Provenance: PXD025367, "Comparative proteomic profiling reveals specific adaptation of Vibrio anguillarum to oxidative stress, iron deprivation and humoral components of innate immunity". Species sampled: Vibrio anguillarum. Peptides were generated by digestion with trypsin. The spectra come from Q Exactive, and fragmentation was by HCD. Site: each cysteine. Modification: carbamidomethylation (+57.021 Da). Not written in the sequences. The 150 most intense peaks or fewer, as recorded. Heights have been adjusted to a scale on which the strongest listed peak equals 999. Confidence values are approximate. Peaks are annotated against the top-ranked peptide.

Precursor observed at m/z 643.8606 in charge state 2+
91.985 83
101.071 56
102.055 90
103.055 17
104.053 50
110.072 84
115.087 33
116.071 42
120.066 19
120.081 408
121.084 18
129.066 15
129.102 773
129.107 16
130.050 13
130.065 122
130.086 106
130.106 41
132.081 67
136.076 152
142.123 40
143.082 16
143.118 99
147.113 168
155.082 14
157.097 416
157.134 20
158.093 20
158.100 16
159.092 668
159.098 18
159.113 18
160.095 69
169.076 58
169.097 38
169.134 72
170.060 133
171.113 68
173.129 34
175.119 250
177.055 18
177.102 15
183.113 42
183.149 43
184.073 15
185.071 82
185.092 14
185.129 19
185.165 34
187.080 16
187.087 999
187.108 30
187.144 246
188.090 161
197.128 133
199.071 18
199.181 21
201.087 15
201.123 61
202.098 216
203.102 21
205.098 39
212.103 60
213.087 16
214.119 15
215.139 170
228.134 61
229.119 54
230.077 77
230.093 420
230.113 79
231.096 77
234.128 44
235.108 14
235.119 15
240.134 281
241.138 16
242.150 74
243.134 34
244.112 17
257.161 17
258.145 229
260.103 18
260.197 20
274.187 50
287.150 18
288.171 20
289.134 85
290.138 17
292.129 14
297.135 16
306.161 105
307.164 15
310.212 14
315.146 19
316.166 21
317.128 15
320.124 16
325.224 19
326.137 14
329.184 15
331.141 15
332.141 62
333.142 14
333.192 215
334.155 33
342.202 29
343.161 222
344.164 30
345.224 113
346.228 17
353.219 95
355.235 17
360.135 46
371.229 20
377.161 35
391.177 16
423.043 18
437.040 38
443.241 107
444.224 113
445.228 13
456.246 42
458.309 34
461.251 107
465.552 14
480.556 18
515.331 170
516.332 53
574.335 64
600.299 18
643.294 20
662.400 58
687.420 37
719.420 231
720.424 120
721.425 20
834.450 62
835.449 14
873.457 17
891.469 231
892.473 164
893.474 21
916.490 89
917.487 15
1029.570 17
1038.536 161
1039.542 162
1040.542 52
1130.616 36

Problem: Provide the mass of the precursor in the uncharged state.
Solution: The m/z less the proton mass (1.00728), all multiplied by 2, is 1285.707 Da.

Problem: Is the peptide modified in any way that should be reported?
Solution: Yes, namely carbamylation on the N-terminus.

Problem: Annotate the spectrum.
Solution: 147.11 y1 +K, 333.19 y2 +W, 461.25 y3 +Q, 574.34 y4 +I, 687.42 y5 +L, 916.49 y7 +ND, 1029.57 y8 +I, 1130.62 y9 +T, 157.10 b1 +[Carbamyl]-I, 258.15 b2 +T, 371.23 b3 +I, 600.30 b5 +ND, 130.09 y1-NH3, 316.17 y2-NH3, 443.24 y3-H2O, 444.22 y3-NH3, 240.13 b2-H2O, 353.22 b3-H2O, 129.10 a1, 329.18 int TIN, 342.20 int DLI, 343.16 int IND, 355.24 int LIQ, 456.25 int INDL, 101.07 imm Q, 159.09 imm W, 158.10 b1 isotope, 160.10 imm W isotope, 241.14 b2-H2O isotope, 344.16 int IND isotope, 445.23 y3-NH3 isotope, 917.49 y7 isotope

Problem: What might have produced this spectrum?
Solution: [Carbamyl]-ITINDLIQWK 90%

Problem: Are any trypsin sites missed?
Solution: No.

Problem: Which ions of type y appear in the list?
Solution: y1, y2, y3, y4, y5, y7, y8 and y9.

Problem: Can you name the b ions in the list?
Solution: b1, b2, b3 and b5.